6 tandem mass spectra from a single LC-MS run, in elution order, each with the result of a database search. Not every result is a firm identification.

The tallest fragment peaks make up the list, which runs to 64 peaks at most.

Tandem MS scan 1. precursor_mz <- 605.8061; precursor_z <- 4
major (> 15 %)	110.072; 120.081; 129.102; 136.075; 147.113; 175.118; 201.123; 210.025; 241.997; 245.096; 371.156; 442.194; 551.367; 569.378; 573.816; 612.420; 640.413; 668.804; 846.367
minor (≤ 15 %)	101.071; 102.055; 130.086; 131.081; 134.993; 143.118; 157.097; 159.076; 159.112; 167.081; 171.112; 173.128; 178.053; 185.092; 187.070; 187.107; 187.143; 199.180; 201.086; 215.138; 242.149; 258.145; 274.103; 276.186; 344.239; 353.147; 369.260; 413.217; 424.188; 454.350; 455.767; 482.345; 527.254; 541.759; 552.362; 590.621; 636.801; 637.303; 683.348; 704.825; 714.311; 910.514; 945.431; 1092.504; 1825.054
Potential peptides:
#1 RVIISAPSADAPM[Oxidation]FVMGMNHEK isolated at M+3 (95%)
Modifications: oxidation on M13; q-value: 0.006; Measured neutral mass: 2419.195 Da (M+3 peak)
Peaks accounted for:
mz,ion
102.055,imm(E)
110.072,imm(H)
120.081,b2-17(2+)
129.102,y1-18
130.086,y1-17
147.113,y1
258.145,y2-18
274.103,internal SAD
276.186,b5-18(2+)
369.260,b3
371.156,internal PSAD
413.217,y3
442.194,internal PSADA
454.350,a4
482.345,b4
527.254,y4
551.367,b5-18
569.378,b5
612.420,a6
636.801,y11-64(2+)
637.303,y11-64(2+) 13C
640.413,b6
668.804,y11(2+)
846.367,y7
945.431,y8
1092.504,y9

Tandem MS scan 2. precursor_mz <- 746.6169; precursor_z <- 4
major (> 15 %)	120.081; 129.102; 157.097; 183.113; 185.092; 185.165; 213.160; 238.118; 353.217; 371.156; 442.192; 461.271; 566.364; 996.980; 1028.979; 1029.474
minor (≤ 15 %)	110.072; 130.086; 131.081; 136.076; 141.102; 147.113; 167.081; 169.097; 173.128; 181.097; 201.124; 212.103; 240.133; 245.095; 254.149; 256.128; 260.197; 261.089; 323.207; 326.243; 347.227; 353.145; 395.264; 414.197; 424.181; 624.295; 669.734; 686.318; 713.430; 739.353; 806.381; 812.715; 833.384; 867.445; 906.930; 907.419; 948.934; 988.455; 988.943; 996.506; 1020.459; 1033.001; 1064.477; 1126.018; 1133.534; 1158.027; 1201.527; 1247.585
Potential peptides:
#1 VIISAPSADAPM[Oxidation]FVMGMNHEKYDNSLK isolated at M+2 (85%)
Modifications: oxidation on M12; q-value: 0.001; Measured neutral mass: 2982.438 Da (M+2 peak)
Peaks accounted for:
mz,ion
110.072,imm(H)
120.081,imm(F)
129.102,y1-18
130.086,y1-17
136.076,imm(Y)
141.102,internal AP-28
147.113,y1
157.097,internal PS-28
167.081,internal PS-18
169.097,internal AP
173.128,internal IS-28
183.113,internal IS-18
185.092,internal PS
185.165,a2
201.124,internal IS
213.160,b2
238.118,internal SAP-18
245.095,internal PM[Oxidation]
256.128,internal SAP
260.197,y2
326.243,b3
347.227,y3
371.156,internal PSAD
395.264,b4-18
442.192,internal PSADA
461.271,y4
624.295,y10(2+)
686.318,y17(3+)
739.353,y6
833.384,y14(2+)
867.445,y7
906.930,y15(2+)
996.506,y8
1020.459,y17-17(2+)
1028.979,y17(2+)
1029.474,y17(2+) 13C
1064.477,y18(2+)
1247.585,y10

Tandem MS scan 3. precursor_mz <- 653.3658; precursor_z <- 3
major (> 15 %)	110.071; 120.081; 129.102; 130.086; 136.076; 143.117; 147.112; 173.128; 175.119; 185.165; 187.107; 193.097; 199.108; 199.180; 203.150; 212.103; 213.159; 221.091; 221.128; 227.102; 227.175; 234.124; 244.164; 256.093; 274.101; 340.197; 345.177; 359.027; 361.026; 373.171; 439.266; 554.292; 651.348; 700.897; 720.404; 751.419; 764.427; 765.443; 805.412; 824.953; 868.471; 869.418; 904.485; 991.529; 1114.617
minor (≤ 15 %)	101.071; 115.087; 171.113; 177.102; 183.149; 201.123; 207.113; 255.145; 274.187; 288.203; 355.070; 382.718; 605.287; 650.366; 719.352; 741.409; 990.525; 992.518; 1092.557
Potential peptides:
#1 ILPNKVDPLVSLMM[Dioxidation]VEK (20%)
#2 ILPNKVDPLVSLM[Dioxidation]MVEK (15%)
Measured neutral mass: 1957.076 Da
Peaks accounted for, assuming the first:
mz,ion
129.102,y1-18
130.086,y1-17
147.112,y1
199.180,a2
227.175,b2
439.266,b8(2+)
869.418,y7

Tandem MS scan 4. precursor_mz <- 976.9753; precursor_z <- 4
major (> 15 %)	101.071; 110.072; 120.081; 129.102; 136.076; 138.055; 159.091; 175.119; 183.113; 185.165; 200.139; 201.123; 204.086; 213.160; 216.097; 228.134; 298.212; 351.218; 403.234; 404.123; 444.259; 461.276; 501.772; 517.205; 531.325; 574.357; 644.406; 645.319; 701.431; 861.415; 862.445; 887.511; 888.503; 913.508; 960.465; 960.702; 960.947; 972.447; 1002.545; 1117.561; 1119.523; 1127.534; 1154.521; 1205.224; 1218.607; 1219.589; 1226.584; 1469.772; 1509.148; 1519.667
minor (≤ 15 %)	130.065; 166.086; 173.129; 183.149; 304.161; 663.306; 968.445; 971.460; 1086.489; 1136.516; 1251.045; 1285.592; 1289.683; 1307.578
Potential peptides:
#1 NLSQILSDREEIAHNM[+15.9949]QC[+71.0371]TLDDATDDWGIKVER isolated at M+2 (40%)
#2 NLSQILSDREEIAHN[+0.9840]M[+15.9949]QC[+71.0371]TLDDATDDWGIKVER isolated at M+1 (40%)
Measured neutral mass: 3903.872 Da (M+2 peak)
Peaks accounted for, assuming the first:
mz,ion
101.071,imm(Q)
110.072,imm(H)
159.091,imm(W)
173.129,internal LS-28
175.119,y1
183.113,internal LS-18
200.139,a2
201.123,internal LS
216.097,internal SQ
228.134,b2
304.161,y2
351.218,y6(2+)
403.234,y3
444.259,y7(2+)
501.772,y8(2+)
531.325,y4
644.406,y5
645.319,y11(2+)
701.431,y6
887.511,y7
960.465,precursor-64(4+)
1002.545,y8
1117.561,y9
1218.607,y10
1469.772,b13

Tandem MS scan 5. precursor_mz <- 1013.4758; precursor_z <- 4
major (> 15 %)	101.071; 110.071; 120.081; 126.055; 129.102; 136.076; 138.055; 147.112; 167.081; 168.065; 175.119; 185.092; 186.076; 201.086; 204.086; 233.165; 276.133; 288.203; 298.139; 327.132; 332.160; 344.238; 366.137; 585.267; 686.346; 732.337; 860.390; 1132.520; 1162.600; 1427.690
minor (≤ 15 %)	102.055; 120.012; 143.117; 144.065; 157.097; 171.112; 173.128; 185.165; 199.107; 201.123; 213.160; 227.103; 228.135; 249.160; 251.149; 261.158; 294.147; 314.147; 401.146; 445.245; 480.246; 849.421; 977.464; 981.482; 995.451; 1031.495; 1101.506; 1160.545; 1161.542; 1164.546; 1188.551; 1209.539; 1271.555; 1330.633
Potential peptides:
#1 C[+71.0371]PEALFQPSFLGMESC[+71.0371]GIHETTFNSIM[+15.9949]KC[+71.0371]DVDIR isolated at M+3 (45%)
#2 C[+71.0371]PEALFQPSFLGM[+15.9949]ESC[+71.0371]GIHETTFNSIMKC[+71.0371]DVDIR isolated at M+3 (10%)
Measured neutral mass: 4049.874 Da (M+3 peak)
Peaks accounted for, assuming the first:
mz,ion
101.071,imm(Q)
102.055,imm(E)
110.071,imm(H)
120.081,imm(F)
175.119,y1
288.203,y2
298.139,internal PEA
314.147,internal PSF-18
332.160,internal PSF
401.146,b3
445.245,internal PSFL
585.267,b5
686.346,internal PEALFQ
732.337,b6
860.390,b7
1161.542,y19-18(2+)

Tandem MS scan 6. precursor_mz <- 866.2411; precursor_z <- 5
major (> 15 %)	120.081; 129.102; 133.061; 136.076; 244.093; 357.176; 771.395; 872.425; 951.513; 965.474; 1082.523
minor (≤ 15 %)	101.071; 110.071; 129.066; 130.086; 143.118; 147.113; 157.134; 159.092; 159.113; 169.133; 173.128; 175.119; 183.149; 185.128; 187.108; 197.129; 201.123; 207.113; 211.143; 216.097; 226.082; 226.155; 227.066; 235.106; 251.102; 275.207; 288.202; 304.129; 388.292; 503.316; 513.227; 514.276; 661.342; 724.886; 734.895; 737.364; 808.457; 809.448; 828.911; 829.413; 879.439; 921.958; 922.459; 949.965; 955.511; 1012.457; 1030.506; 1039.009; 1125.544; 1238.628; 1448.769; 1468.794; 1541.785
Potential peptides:
#1 DQISSPGLM[Oxidation]VFPKPVSALDYSFSVSDPDSYKGYIDDLKK isolated at M+2 (75%)
#2 DQISSP[Oxidation]GLMVFPKPVSALDYSFSVSDPDSYKGYIDDLKK isolated at M+2 (15%)
Measured neutral mass: 4326.169 Da (M+2 peak)
Peaks accounted for, assuming the first:
mz,ion
101.071,imm(Q)
120.081,imm(F)
129.102,y1-18
130.086,y1-17
136.076,imm(Y)
147.113,y1
157.134,internal AL-28
159.113,internal VS-28
169.133,internal PV-28
173.128,internal IS-28
185.128,internal AL
187.108,internal VS
197.129,internal PV
201.123,internal IS
207.113,internal SF-28
216.097,a2
226.082,b2-18
226.155,internal PK
227.066,b2-17
235.106,internal SF
244.093,b2
251.102,internal YS
275.207,y2
357.176,b3
388.292,y3
503.316,y4
513.227,b5-18
661.342,internal PGLM[Oxidation]VF
771.395,y13(2+)
828.911,y14(2+)
829.413,y14(2+) 13C
872.425,y15(2+)
921.958,y16(2+)
922.459,y16(2+) 13C
951.513,y8
965.474,y17(2+)
1039.009,y18(2+)
1082.523,y19(2+)
1125.544,b31(3+)
1541.785,y13

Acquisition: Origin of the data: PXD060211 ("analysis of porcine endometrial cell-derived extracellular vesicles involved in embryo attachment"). The sample under study is from Sus scrofa domesticus. The study asks how hormone treatment of primary porcine endometrial cells changes the protein cargo of their secreted extracellular vesicles and their effect on embryo attachment. Vesicles from untreated cells and from cells treated with diestrus-like estradiol plus progesterone were compared by proteomics, with three biological replicates per group. The sample: strain: primary endometrial cells; material: extracellular vesicles from cell culture medium; medium: DMEM without fetal bovine serum. The protein sample was treated with trypsin for digestion. These spectra were measured on Q Exactive.